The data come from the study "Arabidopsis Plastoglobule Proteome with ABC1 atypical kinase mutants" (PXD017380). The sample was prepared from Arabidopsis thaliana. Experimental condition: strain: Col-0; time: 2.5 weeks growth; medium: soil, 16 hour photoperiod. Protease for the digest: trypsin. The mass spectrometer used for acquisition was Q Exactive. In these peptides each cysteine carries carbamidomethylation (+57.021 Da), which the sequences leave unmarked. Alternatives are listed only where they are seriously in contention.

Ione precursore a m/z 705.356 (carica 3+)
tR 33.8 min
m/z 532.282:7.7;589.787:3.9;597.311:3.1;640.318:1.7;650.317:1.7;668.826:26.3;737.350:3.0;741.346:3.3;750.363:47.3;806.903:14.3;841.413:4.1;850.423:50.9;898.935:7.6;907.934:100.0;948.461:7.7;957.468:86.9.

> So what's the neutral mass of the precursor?
Evaluating 3 × (m/z − 1.00728) gives 2113.046 Da.

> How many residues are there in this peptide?
Number of residues: 20.

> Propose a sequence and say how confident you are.
SLVDSLYGTDRGLSASSETR 99%

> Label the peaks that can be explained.
907.93 = y17^2 | 957.47 = y18^2 | 850.42 = y8 | 750.36 = y14^2 | 668.83 = y13^2 | 806.90 = y15^2 | 948.46 = y18-H2O^2 | 532.28 = y10^2 | 898.94 = y17-H2O^2 | 841.41 = y16-H2O^2 | 589.79 = y11^2 | 741.35 = y14-H2O^2 | 737.35 = y7 | 650.32 = y6 | 640.32 = y12^2

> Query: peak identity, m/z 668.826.
m/z 668.826: y13^2, the last 13 residues (GTDRGLSASSETR), charge 2+.

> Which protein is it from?
Probable plastid-lipid-associated protein 2, chloroplastic (PAP2, O49629), residues 89 to 108; the same sequence is also encoded elsewhere (other genes: 3).